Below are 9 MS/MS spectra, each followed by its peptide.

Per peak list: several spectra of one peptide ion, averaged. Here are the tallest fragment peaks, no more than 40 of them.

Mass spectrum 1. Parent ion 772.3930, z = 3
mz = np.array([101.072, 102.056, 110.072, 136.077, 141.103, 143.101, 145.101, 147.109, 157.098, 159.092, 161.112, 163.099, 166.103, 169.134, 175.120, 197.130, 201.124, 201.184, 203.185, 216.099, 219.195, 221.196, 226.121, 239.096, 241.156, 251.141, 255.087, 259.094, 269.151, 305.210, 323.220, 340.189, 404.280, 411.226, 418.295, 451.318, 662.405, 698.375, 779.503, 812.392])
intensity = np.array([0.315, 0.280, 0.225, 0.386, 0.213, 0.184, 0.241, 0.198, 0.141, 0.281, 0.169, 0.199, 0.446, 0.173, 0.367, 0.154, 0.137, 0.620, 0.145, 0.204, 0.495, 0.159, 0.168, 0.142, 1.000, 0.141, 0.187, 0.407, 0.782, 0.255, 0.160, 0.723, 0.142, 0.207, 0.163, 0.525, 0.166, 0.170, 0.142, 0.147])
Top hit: [iTRAQ8plex]-MDFNLNDEQELFVAGIR
Reliability: good, 90%
Molecular formula: C95[13C]7H159N26[15N]O32S | Species: Escherichia coli | Order not shown by the fragments: M1-F3, L5-L11, F12-I16
Marked peaks:
101.07 imm(Q)
102.06 imm(E)
175.12 y1
305.21 whole tag
662.41 y6
698.38 b3
812.39 b4

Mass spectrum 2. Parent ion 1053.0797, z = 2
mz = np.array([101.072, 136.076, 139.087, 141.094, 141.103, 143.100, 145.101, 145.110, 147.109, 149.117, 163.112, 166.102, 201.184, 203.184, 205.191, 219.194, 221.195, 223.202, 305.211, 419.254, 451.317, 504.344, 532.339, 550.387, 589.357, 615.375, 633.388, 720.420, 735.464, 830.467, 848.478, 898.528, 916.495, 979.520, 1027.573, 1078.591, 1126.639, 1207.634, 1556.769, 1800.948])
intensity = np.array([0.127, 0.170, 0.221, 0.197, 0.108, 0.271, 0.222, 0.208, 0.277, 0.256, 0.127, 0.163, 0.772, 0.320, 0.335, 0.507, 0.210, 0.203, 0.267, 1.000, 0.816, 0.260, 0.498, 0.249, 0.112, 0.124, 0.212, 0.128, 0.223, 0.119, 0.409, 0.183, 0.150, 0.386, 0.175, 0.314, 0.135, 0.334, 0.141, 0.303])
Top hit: [iTRAQ8plex]-NLTSQMVEYGQVK[iTRAQ8plex]
Reliability: firm, 99%
Molecular formula: C78[13C]14H153N23[15N]2O28S | Species: Escherichia coli | Order not shown by the fragments: G10-Q11
Marked peaks:
101.07 imm(Q)
136.08 imm(Y)
305.21 whole tag
419.25 b1
451.32 y1
504.34 a2
532.34 b2
550.39 y2
615.38 b3-18
633.39 b3
720.42 b4
735.46 y4
830.47 b5-18
848.48 b5
898.53 y5
979.52 b6
1027.57 y6
1078.59 b7
1126.64 y7
1207.63 b8

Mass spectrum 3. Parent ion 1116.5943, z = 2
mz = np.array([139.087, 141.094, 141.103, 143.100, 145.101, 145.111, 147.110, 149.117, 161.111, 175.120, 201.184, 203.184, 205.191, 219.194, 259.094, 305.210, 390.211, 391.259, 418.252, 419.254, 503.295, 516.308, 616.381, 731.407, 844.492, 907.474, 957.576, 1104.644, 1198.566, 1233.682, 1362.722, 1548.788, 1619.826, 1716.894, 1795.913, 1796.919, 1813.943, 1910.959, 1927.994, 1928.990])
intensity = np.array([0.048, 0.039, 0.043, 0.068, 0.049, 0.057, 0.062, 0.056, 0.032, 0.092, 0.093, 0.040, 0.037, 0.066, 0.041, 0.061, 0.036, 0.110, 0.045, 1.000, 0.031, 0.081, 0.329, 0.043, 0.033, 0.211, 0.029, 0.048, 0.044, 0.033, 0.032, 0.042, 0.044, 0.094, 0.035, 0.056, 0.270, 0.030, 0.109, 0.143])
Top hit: [iTRAQ8plex]-NPPAGEEEFLLDLLTNR
Reliability: firm, 99%
Molecular formula: C92[13C]7H158N25[15N]O32 | Species: Escherichia coli | Order not shown by the fragments: G5-E6, T15-N16
Marked peaks:
175.12 y1
259.09 int(EE)
305.21 whole tag
390.21 y3
391.26 a1
419.25 b1
503.30 y4
516.31 b2
616.38 y5
731.41 y6
844.49 y7
907.47 y16^2
957.58 y8
1104.64 y9
1233.68 y10
1362.72 y11
1548.79 y13
1619.83 y14
1716.89 y15
1795.91 y16-18
1796.92 y16-17
1813.94 y16

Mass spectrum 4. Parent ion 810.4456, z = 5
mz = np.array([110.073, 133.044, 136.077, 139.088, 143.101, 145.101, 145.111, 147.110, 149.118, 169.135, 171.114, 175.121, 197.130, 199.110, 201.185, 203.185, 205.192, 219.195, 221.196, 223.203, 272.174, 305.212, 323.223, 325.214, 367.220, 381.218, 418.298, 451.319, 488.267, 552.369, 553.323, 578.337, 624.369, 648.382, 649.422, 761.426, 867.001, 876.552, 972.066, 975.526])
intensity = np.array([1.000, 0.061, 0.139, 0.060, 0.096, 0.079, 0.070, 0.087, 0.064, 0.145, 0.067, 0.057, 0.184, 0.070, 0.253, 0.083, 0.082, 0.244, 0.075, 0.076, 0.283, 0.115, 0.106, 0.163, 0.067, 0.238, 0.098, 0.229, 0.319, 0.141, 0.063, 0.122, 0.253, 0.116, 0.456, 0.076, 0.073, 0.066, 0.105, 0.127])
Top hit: [iTRAQ8plex]-TFAHVDPVK[iTRAQ8plex]EPIPVIPTC[Carbamidomethyl]HYMMGGIPTK[iTRAQ8plex]
Reliability: good, 90%
Molecular formula: C164[13C]21H295N44[15N]3O47S3 | Species: Escherichia coli | Order not shown by the fragments: T1-A3, V5-D6, P7-E10, P11-I12, P13-M22, G23-I25
Marked peaks:
110.07 imm(H)
133.04 imm(C(cam))
136.08 imm(Y)
169.14 int(PV-28)
171.11 int(GI)
197.13 int(PV)
199.11 int(PT)
305.21 whole tag
325.21 y3^2
381.22 b4^2
451.32 y1
488.27 b6^2
552.37 y2
578.34 b10^3
624.37 b3
648.38 b12^3
649.42 y3
761.43 b4
867.00 b10^2
876.55 y6
972.07 b12^2
975.53 b6

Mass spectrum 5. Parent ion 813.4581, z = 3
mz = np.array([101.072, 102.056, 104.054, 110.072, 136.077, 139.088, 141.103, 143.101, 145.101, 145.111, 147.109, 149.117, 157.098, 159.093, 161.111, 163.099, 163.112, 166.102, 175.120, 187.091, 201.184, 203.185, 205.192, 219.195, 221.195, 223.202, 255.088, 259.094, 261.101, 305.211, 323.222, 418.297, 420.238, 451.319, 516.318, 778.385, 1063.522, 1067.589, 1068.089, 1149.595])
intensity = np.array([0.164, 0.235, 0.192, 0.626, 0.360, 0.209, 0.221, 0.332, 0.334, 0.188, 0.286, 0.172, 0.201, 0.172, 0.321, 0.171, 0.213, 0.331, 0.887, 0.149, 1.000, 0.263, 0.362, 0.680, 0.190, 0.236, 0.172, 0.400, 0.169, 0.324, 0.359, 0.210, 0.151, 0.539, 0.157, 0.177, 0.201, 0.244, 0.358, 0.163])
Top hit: [iTRAQ8plex]-TENELEEIK[iTRAQ8plex]VELIDR
Reliability: good, 90%
Molecular formula: C92[13C]14H180N26[15N]2O36 | Species: Escherichia coli | Order not shown by the fragments: T1-E4, L5-E7, I8-E11, L12-D14
Marked peaks:
102.06 imm(E)
175.12 y1
305.21 whole tag
516.32 y4
778.39 b4
1149.60 b7

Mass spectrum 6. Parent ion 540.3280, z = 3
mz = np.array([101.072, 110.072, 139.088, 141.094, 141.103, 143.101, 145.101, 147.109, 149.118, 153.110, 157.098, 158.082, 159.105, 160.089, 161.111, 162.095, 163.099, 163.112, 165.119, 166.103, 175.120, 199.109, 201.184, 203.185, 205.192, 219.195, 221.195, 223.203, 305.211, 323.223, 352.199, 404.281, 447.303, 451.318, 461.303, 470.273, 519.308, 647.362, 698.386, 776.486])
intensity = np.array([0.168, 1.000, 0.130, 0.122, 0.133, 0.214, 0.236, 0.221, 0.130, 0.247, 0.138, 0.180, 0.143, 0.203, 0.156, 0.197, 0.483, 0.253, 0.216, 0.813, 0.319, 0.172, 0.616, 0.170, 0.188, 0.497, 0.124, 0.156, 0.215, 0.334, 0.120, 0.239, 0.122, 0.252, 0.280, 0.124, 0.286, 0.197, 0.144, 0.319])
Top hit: [iTRAQ8plex]-RPLLHVETPPR
Reliability: good, 90%
Molecular formula: C66[13C]7H123N22[15N]O18 | Species: Escherichia coli | Order not shown by the fragments: P2-H5, V6-E7, T8-P10
Marked peaks:
110.07 imm(H)
175.12 y1
305.21 whole tag
352.20 y3-17
461.30 b1
470.27 y4
698.39 y6

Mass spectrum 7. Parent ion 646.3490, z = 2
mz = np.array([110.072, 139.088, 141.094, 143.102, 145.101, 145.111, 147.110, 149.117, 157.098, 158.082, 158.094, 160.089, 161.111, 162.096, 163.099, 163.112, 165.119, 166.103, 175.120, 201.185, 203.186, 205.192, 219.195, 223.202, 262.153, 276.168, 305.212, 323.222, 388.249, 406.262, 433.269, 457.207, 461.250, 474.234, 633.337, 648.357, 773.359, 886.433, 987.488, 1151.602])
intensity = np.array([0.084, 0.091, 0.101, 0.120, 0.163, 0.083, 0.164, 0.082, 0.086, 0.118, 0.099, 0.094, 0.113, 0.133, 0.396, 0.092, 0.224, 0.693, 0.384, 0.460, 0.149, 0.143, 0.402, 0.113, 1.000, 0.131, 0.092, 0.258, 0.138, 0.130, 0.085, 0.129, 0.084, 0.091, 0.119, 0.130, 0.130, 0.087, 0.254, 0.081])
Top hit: [iTRAQ8plex]-TINNAPDSR
Reliability: firm, 99%
Molecular formula: C46[13C]7H90N17[15N]O19 | Order not shown by the fragments: N3-A5, P6-D7
Marked peaks:
158.09 y1-17
175.12 y1
262.15 y2
305.21 whole tag
406.26 b1
457.21 y4-17
474.23 y4
773.36 y7

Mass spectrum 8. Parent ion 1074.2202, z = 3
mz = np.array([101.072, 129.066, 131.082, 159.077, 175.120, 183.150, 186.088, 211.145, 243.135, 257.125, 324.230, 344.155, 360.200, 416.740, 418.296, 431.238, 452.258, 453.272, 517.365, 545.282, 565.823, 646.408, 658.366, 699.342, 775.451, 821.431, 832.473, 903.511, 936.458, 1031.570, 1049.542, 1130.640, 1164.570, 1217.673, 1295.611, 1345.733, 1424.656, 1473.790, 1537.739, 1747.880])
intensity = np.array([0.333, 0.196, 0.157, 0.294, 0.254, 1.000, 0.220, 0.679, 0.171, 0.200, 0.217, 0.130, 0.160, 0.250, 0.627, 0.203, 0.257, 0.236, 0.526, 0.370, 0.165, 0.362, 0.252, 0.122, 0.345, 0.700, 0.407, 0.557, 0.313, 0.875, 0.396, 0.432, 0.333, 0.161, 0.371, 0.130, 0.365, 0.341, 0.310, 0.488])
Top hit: [iTRAQ8plex]-LVEEGAQVSAGQPILEMDLDYLNANAR
Reliability: firm, 99%
Molecular formula: C132[13C]7H226N37[15N]O47S | Species: Escherichia coli | Order not shown by the fragments: A10-G11, P13-I14, N25-A26
Marked peaks:
101.07 imm(Q)
129.07 int(GA)
131.08 int(SA-28)
159.08 int(SA)
175.12 y1
183.15 int(PI-28)
186.09 int(GQ)
211.15 int(PI)
243.14 int(LE)
257.13 int(GAQ)
324.23 int(PIL)
344.16 int(SAGQ)
360.20 y3
418.30 b1
431.24 y4
453.27 int(PILE)
517.37 b2
545.28 y5
646.41 b3
658.37 y6
699.34 int(PILEMD)
775.45 b4
821.43 y7
832.47 b5
903.51 b6
936.46 y8
1031.57 b7
1049.54 y9
1130.64 b8
1164.57 y10
1217.67 b9
1295.61 y11
1345.73 b11
1424.66 y12
1473.79 b12
1537.74 y13
1747.88 y15

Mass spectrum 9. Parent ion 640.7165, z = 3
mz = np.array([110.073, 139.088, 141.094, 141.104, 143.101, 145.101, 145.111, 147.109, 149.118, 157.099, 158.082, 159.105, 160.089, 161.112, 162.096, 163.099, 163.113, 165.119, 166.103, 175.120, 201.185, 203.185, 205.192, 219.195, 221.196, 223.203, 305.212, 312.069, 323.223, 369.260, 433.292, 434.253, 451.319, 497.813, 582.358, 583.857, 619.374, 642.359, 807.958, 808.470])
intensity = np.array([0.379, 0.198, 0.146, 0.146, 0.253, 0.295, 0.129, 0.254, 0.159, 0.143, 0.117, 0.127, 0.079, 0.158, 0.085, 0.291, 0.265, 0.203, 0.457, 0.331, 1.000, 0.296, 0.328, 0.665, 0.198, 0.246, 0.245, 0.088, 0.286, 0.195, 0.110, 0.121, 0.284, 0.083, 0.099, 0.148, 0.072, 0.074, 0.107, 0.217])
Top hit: [iTRAQ8plex]-K[iTRAQ8plex]QETAATMK[iTRAQ8plex]
Reliability: good, 90%
Molecular formula: C62[13C]21H146N21[15N]3O24S | Species: Escherichia coli | Order not shown by the fragments: T4-A5
Marked peaks:
305.21 whole tag
369.26 b1^2
433.29 b2^2
451.32 y1
497.81 b3^2
582.36 y2
583.86 b5^2
619.37 b6^2

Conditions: Derived from Escherichia coli. The experiment used HCD for fragmentation.